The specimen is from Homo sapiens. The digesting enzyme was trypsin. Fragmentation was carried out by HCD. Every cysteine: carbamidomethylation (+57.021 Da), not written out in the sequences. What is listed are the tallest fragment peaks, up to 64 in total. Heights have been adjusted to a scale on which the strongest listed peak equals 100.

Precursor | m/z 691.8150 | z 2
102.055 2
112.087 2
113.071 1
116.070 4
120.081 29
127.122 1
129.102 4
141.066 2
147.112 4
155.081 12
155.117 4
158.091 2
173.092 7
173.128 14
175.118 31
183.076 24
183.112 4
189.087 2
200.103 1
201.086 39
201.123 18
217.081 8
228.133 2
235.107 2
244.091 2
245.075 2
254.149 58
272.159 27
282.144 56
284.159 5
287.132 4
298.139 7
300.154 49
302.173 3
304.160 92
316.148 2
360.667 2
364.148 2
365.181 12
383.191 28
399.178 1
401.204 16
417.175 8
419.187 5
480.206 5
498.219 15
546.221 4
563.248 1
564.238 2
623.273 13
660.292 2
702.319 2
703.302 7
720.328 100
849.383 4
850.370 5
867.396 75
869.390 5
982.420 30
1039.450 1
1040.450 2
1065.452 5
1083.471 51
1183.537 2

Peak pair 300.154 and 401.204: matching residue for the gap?
Subtraction gives 101.050, which matches the residue mass of threonine (T) (101.048).

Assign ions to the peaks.
175.118,y1
304.160,y2
419.187,y3
623.273,y5
720.328,y6
360.667,y6(2+)
867.396,y7
982.420,y8
1083.471,y9
201.086,b2
300.154,b3
401.204,b4
158.091,y1-17
287.132,y2-17
702.319,y6-18
703.302,y6-17
849.383,y7-18
850.370,y7-17
1065.452,y9-18
183.076,b2-18
282.144,b3-18
383.191,b4-18
498.219,b5-18
173.092,a2
272.159,a3
155.081,internal PG
173.128,internal TV-28
183.112,internal TV-18
189.087,internal TD-28
201.123,internal TV
217.081,internal TD
245.075,internal DE
298.139,internal VTD-18
316.148,internal VTD
364.148,internal TDF
417.175,internal DFPG
546.221,internal PGFDE
102.055,imm(E)
112.087,imm(R-17)
120.081,imm(F)

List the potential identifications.
[+42.0106]-GTVTDFPGFDER
Conf.: very strong, 99%
Alternative assignments: none

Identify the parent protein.
Annexin A5 (ANXA5, P08758), residues 7 to 18.